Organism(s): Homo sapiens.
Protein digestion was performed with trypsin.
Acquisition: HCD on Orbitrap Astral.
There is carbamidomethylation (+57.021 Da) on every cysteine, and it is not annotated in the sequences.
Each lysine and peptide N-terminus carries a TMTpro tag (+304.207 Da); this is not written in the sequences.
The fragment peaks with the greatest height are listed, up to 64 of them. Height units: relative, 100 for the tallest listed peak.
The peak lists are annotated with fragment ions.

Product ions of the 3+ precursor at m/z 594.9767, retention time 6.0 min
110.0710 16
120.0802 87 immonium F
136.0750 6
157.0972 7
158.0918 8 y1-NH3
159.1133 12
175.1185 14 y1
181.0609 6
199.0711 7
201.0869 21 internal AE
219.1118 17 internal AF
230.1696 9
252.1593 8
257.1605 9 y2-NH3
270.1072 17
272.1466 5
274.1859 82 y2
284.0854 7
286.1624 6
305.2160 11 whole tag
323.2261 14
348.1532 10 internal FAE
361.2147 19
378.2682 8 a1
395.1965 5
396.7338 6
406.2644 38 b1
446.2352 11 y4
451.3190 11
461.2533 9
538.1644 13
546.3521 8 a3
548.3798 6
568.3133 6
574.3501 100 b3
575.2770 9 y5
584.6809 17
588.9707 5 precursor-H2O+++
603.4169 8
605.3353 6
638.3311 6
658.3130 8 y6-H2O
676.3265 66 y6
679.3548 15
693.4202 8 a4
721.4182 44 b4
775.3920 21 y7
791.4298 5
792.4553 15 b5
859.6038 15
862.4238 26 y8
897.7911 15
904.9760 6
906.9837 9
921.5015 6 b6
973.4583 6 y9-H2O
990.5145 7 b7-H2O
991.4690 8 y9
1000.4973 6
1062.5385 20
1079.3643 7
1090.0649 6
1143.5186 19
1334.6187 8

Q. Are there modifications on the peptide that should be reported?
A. No modification to report.

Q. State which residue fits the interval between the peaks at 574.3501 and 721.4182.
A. Between the peaks lies a gap of 147.0681, matching phenylalanine (F), for which the residue mass is 147.0684.

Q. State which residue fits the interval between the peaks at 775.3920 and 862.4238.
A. A gap of 87.0318 fits serine (S), residue mass 87.0320.

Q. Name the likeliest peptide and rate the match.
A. TPAFAESVTEGDVR
ID confidence: 99%

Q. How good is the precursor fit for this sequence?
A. theoretical_mz=594.9780; error=-2.1 ppm.

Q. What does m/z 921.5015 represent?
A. It is b6 at m/z 921.5015: the first 6 residues (TPAFAE), charge 1+.

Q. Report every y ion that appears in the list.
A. y1, y2, y4, y5, y6, y7, y8 and y9.